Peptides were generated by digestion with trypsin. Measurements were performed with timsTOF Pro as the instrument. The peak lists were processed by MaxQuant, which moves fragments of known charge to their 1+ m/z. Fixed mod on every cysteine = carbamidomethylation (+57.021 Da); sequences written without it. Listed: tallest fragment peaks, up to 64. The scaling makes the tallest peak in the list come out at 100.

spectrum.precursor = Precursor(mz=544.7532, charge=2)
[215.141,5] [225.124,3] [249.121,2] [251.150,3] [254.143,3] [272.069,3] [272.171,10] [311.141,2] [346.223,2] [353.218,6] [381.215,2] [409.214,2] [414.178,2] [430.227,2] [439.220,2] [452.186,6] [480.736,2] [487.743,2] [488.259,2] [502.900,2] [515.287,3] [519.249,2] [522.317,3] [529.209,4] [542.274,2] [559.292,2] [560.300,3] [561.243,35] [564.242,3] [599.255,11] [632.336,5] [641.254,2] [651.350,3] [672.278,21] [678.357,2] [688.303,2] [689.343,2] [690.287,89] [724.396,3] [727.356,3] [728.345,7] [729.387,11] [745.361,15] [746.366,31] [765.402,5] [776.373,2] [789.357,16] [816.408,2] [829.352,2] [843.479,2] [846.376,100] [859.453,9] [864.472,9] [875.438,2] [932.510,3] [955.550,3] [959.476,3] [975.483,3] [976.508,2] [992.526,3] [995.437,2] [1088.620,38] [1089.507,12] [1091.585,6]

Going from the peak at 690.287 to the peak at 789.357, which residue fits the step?
It works out to 99.070, which fits valine (V) (residue mass 99.068).

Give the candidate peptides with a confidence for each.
{"ELGVECEPR": "99%"}

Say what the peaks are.
mz,ion
272.171,y2
561.243,y4
690.287,y5
789.357,y6
846.376,y7
688.303,b6
672.278,y5-H2O
829.352,y7-NH3
225.124,b2-H2O
381.215,b4-H2O
215.141,a2

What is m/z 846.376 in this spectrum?
That peak, m/z 846.376, is y7: the last 7 residues (GVECEPR), charge 1+.

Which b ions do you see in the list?
b6.

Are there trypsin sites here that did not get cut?
No missed sites.

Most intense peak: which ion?
The ion y7 gives the peak at m/z 846.376; it corresponds to the last 7 residues (GVECEPR), charge 1+.